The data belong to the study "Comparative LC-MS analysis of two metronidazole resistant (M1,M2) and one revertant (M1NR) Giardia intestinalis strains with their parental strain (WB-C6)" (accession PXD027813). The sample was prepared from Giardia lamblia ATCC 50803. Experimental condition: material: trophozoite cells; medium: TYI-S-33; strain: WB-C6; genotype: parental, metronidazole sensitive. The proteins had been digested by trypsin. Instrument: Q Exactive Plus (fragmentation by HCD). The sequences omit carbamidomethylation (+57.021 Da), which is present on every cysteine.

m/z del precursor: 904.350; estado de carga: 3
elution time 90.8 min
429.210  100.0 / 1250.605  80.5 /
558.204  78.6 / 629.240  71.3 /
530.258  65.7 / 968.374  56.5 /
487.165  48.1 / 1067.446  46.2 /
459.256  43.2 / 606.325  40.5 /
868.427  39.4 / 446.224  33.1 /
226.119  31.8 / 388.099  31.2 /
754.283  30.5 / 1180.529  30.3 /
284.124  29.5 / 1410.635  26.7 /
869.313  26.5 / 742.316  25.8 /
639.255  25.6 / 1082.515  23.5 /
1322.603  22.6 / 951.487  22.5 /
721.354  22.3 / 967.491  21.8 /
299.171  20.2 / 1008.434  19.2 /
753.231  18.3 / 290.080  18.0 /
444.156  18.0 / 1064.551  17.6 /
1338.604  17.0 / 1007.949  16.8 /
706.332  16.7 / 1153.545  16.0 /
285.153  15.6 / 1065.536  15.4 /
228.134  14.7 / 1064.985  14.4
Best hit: CCATMECCEVCPADVFDFPSGAK
Estimated confidence: 90%
Molecular formula: C110H167N29O39S6
Calculated mass: 2710.0300 Da
Explained intensity: 34%
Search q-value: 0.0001
From protein: Ferredoxin Fd1, Fd2 (GL50803_009662, A8BZJ3)
Protein positions: 10-32
Species: Giardia intestinalis
Residues whose order the peaks leave open: C1-E6, C7-V10, P19-K23
Assigned peaks: {"284.124": "int PAD", "444.156": "int CPAD", "459.256": "y5", "530.258": "int PADVF", "606.325": "y6", "721.354": "y7", "753.231": "b6", "868.427": "y8", "967.491": "y9", "1082.515": "y10", "1153.545": "y11", "1250.605": "y12", "1410.635": "y13"}